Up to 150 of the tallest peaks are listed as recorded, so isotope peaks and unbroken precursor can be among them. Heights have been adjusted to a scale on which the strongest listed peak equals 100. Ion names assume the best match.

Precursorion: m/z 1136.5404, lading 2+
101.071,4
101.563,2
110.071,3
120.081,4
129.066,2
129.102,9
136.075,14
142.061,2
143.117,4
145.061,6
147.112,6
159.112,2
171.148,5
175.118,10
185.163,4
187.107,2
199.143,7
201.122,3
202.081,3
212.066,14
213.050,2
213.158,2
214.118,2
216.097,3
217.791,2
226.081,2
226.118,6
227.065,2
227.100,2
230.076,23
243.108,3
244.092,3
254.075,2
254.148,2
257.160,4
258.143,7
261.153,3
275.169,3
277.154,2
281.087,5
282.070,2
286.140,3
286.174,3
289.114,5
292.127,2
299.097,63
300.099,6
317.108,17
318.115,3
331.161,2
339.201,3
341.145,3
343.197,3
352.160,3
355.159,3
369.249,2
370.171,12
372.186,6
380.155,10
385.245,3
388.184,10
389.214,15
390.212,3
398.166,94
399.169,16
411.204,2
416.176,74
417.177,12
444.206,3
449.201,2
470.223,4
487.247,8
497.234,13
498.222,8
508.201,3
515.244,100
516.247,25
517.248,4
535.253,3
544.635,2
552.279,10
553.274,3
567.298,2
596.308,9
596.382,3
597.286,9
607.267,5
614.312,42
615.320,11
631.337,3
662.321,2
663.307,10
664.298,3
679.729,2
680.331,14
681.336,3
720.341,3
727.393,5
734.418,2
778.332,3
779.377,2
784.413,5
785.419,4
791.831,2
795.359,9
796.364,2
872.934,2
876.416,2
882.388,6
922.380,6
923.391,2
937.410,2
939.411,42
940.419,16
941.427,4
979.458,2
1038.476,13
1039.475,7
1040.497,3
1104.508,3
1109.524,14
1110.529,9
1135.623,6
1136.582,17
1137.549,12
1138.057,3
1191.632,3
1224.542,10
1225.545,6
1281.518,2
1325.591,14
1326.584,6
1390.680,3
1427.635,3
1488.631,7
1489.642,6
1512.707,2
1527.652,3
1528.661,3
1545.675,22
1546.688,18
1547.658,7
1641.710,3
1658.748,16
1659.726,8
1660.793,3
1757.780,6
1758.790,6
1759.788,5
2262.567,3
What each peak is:
147.112,y1+ +K
275.169,y2+ +Q
389.214,y3+ +N
552.279,y4+ +Y
680.331,y5+ +Q
795.359,y6+ +D
882.388,y7+ +S
939.411,y8+ +G
1038.476,y9+ +V
1109.524,y10+ +A
1224.542,y11+ +D
1325.591,y12+ +T
663.307,y12++
1545.675,y14+ +GY
1658.748,y15+ +L
230.076,b2+ +[Carbamidomethyl]-DG
317.108,b3+ +S
416.176,b4+ +V
515.244,b5+ +V
614.312,b6+ +V
727.393,b7+ +L
784.413,b8+ +G
1390.680,b14+
129.102,y1-H2O+
257.160,y2-H2O+
258.143,y2-NH3+
372.186,y3-NH3+
535.253,y4-NH3+
778.332,y6-NH3+
922.380,y8-NH3+
1527.652,y14-H2O+
1528.661,y14-NH3+
1641.710,y15-NH3+
212.066,b2-H2O+
299.097,b3-H2O+
398.166,b4-H2O+
497.234,b5-H2O+
596.308,b6-H2O+
145.061,a1+
202.081,a2+
289.114,a3+
388.184,a4+
487.247,a5+
159.112,internal SV-CO
171.148,internal VV-CO
185.163,internal VL-CO
187.107,internal SV
199.143,internal VV
213.158,internal VL
216.097,internal DQ-CO
243.108,internal NQ
244.092,internal DQ
286.140,internal DAV
286.174,internal SVV
292.127,internal QY
343.197,internal GSVV
369.249,internal VVLG
385.245,internal SVVV
101.071,Q immonium
136.075,Y immonium
300.099,b3-H2O+ iso1
399.169,b4-H2O+ iso1
417.177,b4+ iso1
516.247,b5+ iso1
517.248,b5+ iso2
615.320,b6+ iso1
681.336,y5+ iso1
785.419,b8+ iso1
796.364,y6+ iso1
940.419,y8+ iso1
941.427,y8+ iso2
1039.475,y9+ iso1
1110.529,y10+ iso1
1225.545,y11+ iso1
1326.584,y12+ iso1
1546.688,y14+ iso1
First choice: [Carbamidomethyl]-DGSVVVLGYTDAVGSDQYNQK [low] or D[Carbamidomethyl]GSVVVLGYTDAVGSDQYNQK [very low]
The doubt is over which residue is modified.
Precursor neutral mass: 2271.066 Da

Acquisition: The protease here was trypsin. The fragmentation method was HCD, and the measurements were made on Q Exactive HF.